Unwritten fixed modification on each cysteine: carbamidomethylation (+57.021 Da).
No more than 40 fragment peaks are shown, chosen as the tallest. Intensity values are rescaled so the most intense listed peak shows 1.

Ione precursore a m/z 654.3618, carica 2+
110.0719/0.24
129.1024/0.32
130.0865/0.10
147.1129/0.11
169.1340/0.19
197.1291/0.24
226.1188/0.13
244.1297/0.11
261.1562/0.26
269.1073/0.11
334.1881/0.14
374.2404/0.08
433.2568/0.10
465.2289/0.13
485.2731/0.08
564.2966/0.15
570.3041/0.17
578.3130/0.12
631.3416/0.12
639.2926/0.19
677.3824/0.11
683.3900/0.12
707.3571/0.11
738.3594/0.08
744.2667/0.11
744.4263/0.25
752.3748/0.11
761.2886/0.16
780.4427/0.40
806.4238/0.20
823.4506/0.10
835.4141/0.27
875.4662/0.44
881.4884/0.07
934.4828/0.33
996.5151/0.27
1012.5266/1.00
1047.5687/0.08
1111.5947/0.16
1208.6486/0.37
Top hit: VPVHMIEQINK
Confidence in the match: very strong, 99%
Formula: C58H98N16O16S; Precursor error: +1.8 ppm; Bond coverage: 10 of 10; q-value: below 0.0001; Observed mass: 1306.709 Da; Residues the ladder does not order: none
Fragment assignments:
110.07  immonium H
129.10  y1-H2O
130.09  y1-NH3
147.11  y1
169.13  a2
197.13  b2
244.13  y2-NH3
261.16  y2
269.11  int. HM
334.19  int. PVH
374.24  y3
433.26  b4
465.23  int. PVHM
485.27  y4-NH3
564.30  b5
578.31  int. PVHMI
631.34  y5
677.38  b6
707.36  int. PVHMIE
744.43  y6
806.42  b7
875.47  y7
934.48  b8
1012.53  y8
1047.57  b9
1111.59  y9
1208.65  y10

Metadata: Sample details: organism: Treponema phagedenis; material: cell pellet. Proteolysis: trypsin. The peptides were measured on Q Exactive.